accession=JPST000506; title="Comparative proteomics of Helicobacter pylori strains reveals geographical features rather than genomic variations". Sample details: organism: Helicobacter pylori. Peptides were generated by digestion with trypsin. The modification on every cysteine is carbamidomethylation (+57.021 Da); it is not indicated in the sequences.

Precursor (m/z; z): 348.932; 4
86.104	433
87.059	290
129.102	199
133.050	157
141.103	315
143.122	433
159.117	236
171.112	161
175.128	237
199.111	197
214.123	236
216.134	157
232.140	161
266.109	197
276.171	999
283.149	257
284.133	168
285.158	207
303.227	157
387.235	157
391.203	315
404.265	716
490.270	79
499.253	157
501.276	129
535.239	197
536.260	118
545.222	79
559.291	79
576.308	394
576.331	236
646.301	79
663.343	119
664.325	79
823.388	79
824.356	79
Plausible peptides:
  GLNVSVCSGDTRK (prob. 99%)
Theoretical neutral mass: 1391.6827 Da
Intensity explained: 27%
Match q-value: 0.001
Residues whose order the peaks leave open: G1-L2, V4-V6, G9-D10, T11-K13
Peak labels: [(404.265, "y3"), (576.308, "y5"), (285.158, "b3"), (129.102, "y1-H2O"), (171.112, "b2"), (387.235, "y3-NH3"), (501.276, "y4-H2O"), (663.343, "y6"), (559.291, "y5-NH3"), (823.388, "y7")]